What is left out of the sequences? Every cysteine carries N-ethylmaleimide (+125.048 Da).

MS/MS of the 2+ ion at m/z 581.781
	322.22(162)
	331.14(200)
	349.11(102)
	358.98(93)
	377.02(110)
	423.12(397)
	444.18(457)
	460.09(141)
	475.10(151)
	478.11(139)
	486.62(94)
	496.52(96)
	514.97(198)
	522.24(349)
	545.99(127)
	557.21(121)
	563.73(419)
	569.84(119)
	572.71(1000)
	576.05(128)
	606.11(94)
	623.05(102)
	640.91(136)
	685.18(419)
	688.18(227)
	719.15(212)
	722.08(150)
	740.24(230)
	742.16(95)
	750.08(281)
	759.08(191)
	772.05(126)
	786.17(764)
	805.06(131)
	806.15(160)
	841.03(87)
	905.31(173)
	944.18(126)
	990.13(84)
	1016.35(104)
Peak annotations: 322.22 y2 +FR; 423.12 y3 +T; 522.24 y4 +V; 685.18 y5 +Y; 786.17 y6 +T; 377.02 b4; 478.11 b5 +T; 740.24 b7 +YV; 358.98 b4-H2O; 460.09 b5-H2O; 623.05 b6-H2O; 722.08 b7-H2O; 349.11 a4; 572.71 precursor-H2O^2
Call: GDGFTYVTFR
Posterior probability: 99%
Modifications: none; Molecular formula: C54H75N13O16; Share of listed intensity explained: 49%; Bond coverage: 5 of 9; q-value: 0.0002

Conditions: The peptides result from digestion with trypsin. Instrument: Orbitrap Fusion Lumos, CID. Fragment m/z values are accurate only to about 0.5.